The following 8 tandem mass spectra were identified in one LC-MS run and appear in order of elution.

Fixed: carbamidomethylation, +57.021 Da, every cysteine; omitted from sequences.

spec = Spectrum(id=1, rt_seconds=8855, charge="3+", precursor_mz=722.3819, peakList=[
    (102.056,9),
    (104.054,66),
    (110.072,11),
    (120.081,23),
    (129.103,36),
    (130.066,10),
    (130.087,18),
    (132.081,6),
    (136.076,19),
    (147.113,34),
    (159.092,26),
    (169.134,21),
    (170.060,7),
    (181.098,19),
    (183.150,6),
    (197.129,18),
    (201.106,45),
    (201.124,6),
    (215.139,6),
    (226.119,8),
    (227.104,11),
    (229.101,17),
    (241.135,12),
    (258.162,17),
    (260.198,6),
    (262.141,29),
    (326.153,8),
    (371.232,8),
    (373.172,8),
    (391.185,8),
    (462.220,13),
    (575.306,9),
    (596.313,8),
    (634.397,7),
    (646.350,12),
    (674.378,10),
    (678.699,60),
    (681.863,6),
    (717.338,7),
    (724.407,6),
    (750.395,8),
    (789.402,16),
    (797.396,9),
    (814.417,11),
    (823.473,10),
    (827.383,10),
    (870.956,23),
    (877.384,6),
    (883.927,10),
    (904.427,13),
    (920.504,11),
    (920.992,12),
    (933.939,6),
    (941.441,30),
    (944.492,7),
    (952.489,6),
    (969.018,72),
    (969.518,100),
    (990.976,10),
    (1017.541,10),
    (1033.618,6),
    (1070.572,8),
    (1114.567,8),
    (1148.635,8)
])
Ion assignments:
- 147.11: y1+
- 262.14: y2+
- 391.19: y3+
- 462.22: y4+
- 575.31: y5+
- 674.38: y6+
- 789.40: y7+
- 904.43: y8+
- 1114.57: y10+
- 814.42: y14++
- 870.96: y15++
- 920.50: y16++
- 969.02: y17++
- 646.35: y17+++
- 1017.54: y18++
- 678.70: y18+++
- 229.10: b2+
- 326.15: b3+
- 952.49: b8+
- 129.10: y1-H2O+
- 130.09: y1-NH3+
- 373.17: y3-H2O+
- 201.11: a2+
- 169.13: internal PV-CO
- 197.13: internal PV
- 724.41: internal PVLEER
- 102.06: imm E
- 104.05: imm M
- 969.52: y17++ isotope
Peptide call: MPPVLEERVPIN(+0.98)DVLAEDK, 99%

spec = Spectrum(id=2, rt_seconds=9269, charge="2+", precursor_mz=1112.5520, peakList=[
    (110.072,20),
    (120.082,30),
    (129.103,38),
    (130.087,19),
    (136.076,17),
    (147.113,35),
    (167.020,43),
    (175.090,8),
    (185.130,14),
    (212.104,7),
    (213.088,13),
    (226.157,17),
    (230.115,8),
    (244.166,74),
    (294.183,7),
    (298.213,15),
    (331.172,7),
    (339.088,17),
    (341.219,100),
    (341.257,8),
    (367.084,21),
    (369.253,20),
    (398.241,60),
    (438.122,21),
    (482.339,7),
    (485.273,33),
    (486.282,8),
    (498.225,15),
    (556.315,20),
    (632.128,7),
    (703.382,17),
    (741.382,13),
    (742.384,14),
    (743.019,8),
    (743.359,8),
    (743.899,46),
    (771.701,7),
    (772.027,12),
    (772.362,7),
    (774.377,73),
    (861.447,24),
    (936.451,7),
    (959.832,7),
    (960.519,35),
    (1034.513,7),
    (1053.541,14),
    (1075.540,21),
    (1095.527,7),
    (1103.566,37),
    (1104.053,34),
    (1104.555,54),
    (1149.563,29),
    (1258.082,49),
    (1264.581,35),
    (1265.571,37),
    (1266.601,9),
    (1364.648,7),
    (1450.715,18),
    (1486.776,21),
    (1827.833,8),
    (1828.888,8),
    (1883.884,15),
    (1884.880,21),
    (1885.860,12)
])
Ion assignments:
- 147.11: y1+
- 244.17: y2+
- 341.22: y3+
- 398.24: y4+
- 485.27: y5+
- 556.32: y6+
- 703.38: y7+
- 861.45: y9+
- 960.52: y10+
- 1075.54: y11+
- 1450.72: y14+
- 331.17: b3+
- 774.38: b7+
- 1149.56: b10+
- 1264.58: b11+
- 1883.88: b18+
- 129.10: y1-H2O+
- 130.09: y1-NH3+
- 226.16: y2-H2O+
- 1104.05: parent-NH3++
- 120.08: imm F
- 1104.56: parent-NH3++ isotope
- 1884.88: b18+ isotope
Peptide call: SSRSQLDLFDDVGTFASGPPK, 99%

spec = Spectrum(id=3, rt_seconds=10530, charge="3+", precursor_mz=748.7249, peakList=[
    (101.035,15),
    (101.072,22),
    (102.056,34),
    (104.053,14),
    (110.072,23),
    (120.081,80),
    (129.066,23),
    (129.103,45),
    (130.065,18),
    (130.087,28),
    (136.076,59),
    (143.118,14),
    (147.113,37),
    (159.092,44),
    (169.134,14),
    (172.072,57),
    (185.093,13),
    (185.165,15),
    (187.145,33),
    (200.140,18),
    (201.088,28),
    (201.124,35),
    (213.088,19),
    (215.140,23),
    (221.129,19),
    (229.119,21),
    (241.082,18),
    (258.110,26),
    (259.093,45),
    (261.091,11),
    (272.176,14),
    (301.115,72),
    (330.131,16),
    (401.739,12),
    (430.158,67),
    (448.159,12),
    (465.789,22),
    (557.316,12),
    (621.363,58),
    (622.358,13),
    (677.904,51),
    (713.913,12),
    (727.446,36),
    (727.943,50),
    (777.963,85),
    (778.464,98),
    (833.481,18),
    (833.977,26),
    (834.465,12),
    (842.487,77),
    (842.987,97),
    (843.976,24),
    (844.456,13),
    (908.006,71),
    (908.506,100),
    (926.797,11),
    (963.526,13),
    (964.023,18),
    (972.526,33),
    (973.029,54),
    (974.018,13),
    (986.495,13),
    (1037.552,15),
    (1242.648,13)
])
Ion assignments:
- 147.11: y1+
- 465.79: y8++
- 621.36: y11++
- 677.90: y12++
- 727.45: y13++
- 777.96: y14++
- 842.49: y15++
- 908.01: y16++
- 972.53: y17++
- 101.04: b1+
- 172.07: b2+
- 301.12: b3+
- 430.16: b4+
- 129.10: y1-H2O+
- 130.09: y1-NH3+
- 833.48: y15-H2O++
- 833.98: y15-NH3++
- 963.53: y17-H2O++
- 964.02: y17-NH3++
- 330.13: internal AEE
- 102.06: imm E
- 104.05: imm M
- 727.94: y13++ isotope
- 778.46: y14++ isotope
- 842.99: y15++ isotope
- 908.51: y16++ isotope
- 973.03: y17++ isotope
Peptide call: (+43.01)-GAEEMETVIPVDVMRRAGIK, 99%

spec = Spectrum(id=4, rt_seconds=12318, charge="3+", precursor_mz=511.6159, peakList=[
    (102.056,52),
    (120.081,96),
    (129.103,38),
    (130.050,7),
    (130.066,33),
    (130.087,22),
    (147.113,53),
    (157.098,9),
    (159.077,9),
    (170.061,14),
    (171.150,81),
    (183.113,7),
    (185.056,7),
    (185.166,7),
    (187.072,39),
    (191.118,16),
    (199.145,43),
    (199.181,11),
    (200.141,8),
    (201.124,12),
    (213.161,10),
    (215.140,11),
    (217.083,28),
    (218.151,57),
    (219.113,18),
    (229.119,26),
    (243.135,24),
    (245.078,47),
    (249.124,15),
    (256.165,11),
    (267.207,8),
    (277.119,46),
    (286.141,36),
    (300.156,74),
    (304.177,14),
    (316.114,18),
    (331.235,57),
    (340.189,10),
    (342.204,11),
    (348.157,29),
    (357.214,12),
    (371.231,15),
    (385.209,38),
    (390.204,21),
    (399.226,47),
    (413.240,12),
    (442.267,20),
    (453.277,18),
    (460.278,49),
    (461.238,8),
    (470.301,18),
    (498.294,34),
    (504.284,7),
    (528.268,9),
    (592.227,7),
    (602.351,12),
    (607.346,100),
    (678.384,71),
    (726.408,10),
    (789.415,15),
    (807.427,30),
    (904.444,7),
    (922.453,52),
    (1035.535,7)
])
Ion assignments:
- 147.11: y1+
- 218.15: y2+
- 331.24: y3+
- 460.28: y4+
- 607.35: y5+
- 304.18: y5++
- 678.38: y6+
- 807.43: y7+
- 922.45: y8+
- 1035.54: y9+
- 199.15: b2+
- 256.17: b3+
- 385.21: b4+
- 498.29: b5+
- 726.41: b7+
- 129.10: y1-H2O+
- 130.09: y1-NH3+
- 200.14: y2-H2O+
- 201.12: y2-NH3+
- 442.27: y4-H2O+
- 789.42: y7-H2O+
- 904.44: y8-H2O+
- 171.15: a2+
- 357.21: a4+
- 470.30: a5+
- 157.10: internal VG
- 159.08: internal GE-CO
- 187.07: internal GE
- 191.12: internal AF-CO
- 215.14: internal EL-CO
- 217.08: internal DE-CO
- 219.11: internal AF
- 229.12: internal LD
- 243.14: internal EL
- 245.08: internal DE
- 249.12: internal FE-CO
- 277.12: internal FE
- 286.14: internal VGE
- 300.16: internal GEL
- 316.11: internal DEA
- 342.20: internal LLD
- 348.16: internal EAF
- 390.20: internal FEL
- 399.23: internal VGEL
- 413.24: internal GELL
- 461.24: internal AFEL
- 102.06: imm E
- 120.08: imm F
Peptide call: VVGELLDEAFELAK, 99%

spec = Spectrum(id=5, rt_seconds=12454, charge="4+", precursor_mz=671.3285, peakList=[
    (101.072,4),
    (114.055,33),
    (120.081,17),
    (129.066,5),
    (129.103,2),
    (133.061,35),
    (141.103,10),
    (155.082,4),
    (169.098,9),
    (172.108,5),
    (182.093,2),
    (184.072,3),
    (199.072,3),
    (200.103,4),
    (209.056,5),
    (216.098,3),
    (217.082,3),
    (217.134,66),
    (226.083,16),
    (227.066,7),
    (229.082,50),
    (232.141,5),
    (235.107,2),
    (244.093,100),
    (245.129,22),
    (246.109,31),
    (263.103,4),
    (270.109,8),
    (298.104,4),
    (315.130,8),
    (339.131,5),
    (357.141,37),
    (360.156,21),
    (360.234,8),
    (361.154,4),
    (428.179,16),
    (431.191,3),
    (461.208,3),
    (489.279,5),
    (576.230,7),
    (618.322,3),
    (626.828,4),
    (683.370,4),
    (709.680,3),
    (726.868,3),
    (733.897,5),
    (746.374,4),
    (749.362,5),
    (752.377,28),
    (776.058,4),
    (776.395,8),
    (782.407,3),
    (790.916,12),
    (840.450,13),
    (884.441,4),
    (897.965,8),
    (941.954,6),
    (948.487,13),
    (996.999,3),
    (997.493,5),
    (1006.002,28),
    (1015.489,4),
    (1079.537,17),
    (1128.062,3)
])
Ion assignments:
- 360.23: y3+
- 489.28: y4+
- 618.32: y5+
- 749.36: y6+
- 626.83: y10++
- 683.37: y11++
- 733.90: y12++
- 790.92: y13++
- 840.45: y14++
- 897.97: y15++
- 948.49: y16++
- 1006.00: y17++
- 1079.54: y18++
- 1128.06: y19++
- 752.38: y19+++
- 776.06: y20+++
- 114.06: b1+
- 229.08: b2+
- 357.14: b3+
- 428.18: b4+
- 129.10: y1-H2O+
- 172.11: y3-NH3++
- 782.41: y13-NH3++
- 997.00: y17-H2O++
- 997.49: y17-NH3++
- 339.13: b3-H2O+
- 141.10: internal AP-CO
- 169.10: internal AP
- 199.07: internal DT-H2O
- 200.10: internal QA
- 216.10: internal NT
- 217.08: internal DT
- 217.13: internal PF-CO
- 235.11: internal FD-CO
- 244.09: internal DQ
- 245.13: internal PF
- 263.10: internal FD
- 315.13: internal DQA
- 360.16: internal PFD
- 431.19: internal APFD
- 576.23: internal PFDTD
- 101.07: imm Q
- 120.08: imm F
- 776.40: y20+++ isotope
Peptide call: (+42.01)-ADQAPFDTDVNTLTRFVMEEGRK, 99%

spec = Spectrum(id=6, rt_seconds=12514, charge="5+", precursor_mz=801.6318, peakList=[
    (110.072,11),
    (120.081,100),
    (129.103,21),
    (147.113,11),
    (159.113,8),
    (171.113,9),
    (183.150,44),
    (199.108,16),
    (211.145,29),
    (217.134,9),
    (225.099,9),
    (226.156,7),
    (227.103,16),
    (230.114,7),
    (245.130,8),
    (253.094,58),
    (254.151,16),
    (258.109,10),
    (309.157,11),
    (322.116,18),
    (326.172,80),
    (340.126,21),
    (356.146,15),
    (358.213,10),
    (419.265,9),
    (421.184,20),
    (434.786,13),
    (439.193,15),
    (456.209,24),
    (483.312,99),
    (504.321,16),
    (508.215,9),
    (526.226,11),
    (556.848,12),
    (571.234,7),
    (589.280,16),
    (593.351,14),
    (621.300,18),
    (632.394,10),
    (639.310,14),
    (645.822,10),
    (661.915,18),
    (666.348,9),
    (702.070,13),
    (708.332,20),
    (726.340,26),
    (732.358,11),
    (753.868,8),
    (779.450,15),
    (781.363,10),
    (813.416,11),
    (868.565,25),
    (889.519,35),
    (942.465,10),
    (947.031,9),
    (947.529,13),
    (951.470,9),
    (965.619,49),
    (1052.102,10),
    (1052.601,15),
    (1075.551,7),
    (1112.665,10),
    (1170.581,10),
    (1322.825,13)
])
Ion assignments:
- 147.11: y1+
- 868.57: y7+
- 434.79: y7++
- 965.62: y8+
- 483.31: y8++
- 556.85: y9++
- 1322.83: y11+
- 661.92: y11++
- 889.52: y15++
- 593.35: y15+++
- 947.03: y16++
- 1052.10: y18++
- 253.09: b2+
- 340.13: b3+
- 439.19: b4+
- 526.23: b5+
- 639.31: b6+
- 726.34: b7+
- 1170.58: b11+
- 951.47: b17++
- 129.10: y1-H2O+
- 322.12: b3-H2O+
- 421.18: b4-H2O+
- 508.22: b5-H2O+
- 621.30: b6-H2O+
- 708.33: b7-H2O+
- 942.47: b17-H2O++
- 225.10: a2+
- 171.11: internal TP-CO
- 183.15: internal PL-CO
- 199.11: internal TP
- 211.15: internal PL
- 217.13: internal FP-CO
- 226.16: internal KP
- 227.10: internal PE
- 230.11: internal TQ
- 245.13: internal FP
- 258.11: internal QE
- 326.17: internal PLD
- 356.15: internal PEE
- 358.21: internal PIF
- 456.21: internal PTQE
- 666.35: internal PTQEPI
- 110.07: imm H
- 120.08: imm F
- 947.53: y16++ isotope
- 1052.60: y18++ isotope
Peptide call: DHSVSLSPSLFKPEEFTPLDPTQEPIFPPELLRLK, 90%

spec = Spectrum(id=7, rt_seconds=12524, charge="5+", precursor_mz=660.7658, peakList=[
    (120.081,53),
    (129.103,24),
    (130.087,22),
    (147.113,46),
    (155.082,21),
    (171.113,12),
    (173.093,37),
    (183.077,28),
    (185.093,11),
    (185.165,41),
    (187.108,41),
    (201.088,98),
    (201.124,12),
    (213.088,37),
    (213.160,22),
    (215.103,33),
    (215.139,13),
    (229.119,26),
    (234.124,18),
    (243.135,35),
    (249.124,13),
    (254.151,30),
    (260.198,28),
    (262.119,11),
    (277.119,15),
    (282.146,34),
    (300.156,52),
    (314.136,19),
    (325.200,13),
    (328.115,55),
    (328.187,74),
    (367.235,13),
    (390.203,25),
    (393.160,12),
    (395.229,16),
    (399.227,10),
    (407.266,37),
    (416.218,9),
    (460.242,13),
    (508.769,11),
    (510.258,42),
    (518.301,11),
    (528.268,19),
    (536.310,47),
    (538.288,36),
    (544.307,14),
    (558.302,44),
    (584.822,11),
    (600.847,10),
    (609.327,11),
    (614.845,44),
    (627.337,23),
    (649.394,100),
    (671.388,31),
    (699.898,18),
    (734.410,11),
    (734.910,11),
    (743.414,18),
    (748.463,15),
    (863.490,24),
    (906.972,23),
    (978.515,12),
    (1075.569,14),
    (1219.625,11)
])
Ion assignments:
- 147.11: y1+
- 260.20: y2+
- 407.27: y3+
- 536.31: y4+
- 649.39: y5+
- 325.20: y5++
- 748.46: y6+
- 863.49: y7+
- 978.52: y8+
- 1075.57: y9+
- 538.29: y9++
- 1219.63: y11+
- 201.09: b2+
- 300.16: b3+
- 528.27: b5+
- 627.34: b6+
- 129.10: y1-H2O+
- 130.09: y1-NH3+
- 518.30: y4-H2O+
- 183.08: b2-H2O+
- 282.15: b3-H2O+
- 395.23: b4-H2O+
- 510.26: b5-H2O+
- 609.33: b6-H2O+
- 173.09: a2+
- 171.11: internal AV
- 185.09: internal SP
- 185.17: internal VL-CO
- 187.11: internal DV-CO
- 201.12: internal LD-CO
- 213.09: internal PD
- 213.16: internal VL
- 215.10: internal DV
- 215.14: internal LE-CO
- 229.12: internal LD
- 243.14: internal LE
- 249.12: internal EF-CO
- 277.12: internal EF
- 314.14: internal PTD
- 328.12: internal PDD
- 328.19: internal VLD
- 390.20: internal LEF
- 399.23: internal AVLD
- 120.08: imm F
Peptide call: EAVLDVIPTDIHQRAPVILGSPDDVLEFLK, 90%

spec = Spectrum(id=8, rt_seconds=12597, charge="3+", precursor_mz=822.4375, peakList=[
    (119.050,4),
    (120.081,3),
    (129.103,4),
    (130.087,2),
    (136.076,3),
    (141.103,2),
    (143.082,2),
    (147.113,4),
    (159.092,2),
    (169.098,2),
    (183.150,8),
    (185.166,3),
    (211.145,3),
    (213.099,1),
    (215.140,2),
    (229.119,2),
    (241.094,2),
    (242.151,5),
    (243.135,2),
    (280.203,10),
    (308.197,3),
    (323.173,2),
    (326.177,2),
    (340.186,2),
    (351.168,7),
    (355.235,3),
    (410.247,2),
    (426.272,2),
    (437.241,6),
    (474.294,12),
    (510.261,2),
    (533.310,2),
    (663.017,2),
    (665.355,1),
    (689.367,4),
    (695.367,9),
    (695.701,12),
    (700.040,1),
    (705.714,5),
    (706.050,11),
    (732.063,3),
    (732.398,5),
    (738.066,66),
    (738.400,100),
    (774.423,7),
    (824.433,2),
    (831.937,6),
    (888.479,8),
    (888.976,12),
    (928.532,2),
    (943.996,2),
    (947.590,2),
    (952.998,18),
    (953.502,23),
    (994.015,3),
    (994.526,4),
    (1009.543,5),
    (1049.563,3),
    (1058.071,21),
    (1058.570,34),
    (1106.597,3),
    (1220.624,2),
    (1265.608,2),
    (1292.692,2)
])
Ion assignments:
- 147.11: y1+
- 947.59: y7+
- 474.29: y7++
- 689.37: y10++
- 774.42: y12++
- 831.94: y13++
- 888.48: y14++
- 953.00: y15++
- 1009.54: y16++
- 1058.07: y17++
- 1106.60: y18++
- 738.07: y18+++
- 351.17: b4+
- 129.10: y1-H2O+
- 130.09: y1-NH3+
- 944.00: y15-H2O++
- 1049.56: y17-NH3++
- 323.17: a4+
- 308.20: internal PPI
- 340.19: internal PIE
- 437.24: internal PPIE
- 665.36: internal PPIELD
- 120.08: imm F
- 159.09: imm W
- 738.40: y18+++ isotope
- 888.98: y14++ isotope
- 953.50: y15++ isotope
- 1058.57: y17++ isotope
Peptide call: (-17.03)-QAAPPIELDAVWEDIRERFVK, 99%

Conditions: The specimen is from Homo sapiens. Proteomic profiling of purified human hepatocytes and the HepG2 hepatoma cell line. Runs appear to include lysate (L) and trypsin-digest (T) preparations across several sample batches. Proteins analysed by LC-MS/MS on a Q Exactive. Recorded for this sample: method: Q Exactive, LC-MS/MS. Protease: trypsin. Frag. method: HCD.